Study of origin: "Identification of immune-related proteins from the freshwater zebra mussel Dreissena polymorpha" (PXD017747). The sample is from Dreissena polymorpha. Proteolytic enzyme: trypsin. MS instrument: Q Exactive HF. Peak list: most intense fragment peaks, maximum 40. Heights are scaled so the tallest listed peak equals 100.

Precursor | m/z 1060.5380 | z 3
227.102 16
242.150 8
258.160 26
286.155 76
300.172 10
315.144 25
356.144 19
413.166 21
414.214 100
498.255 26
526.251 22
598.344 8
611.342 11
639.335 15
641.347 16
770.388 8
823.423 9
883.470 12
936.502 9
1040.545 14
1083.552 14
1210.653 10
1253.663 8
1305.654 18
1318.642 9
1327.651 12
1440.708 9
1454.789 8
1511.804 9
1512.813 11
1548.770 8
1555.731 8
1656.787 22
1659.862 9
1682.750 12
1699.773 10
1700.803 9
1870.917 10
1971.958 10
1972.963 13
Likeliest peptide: not identified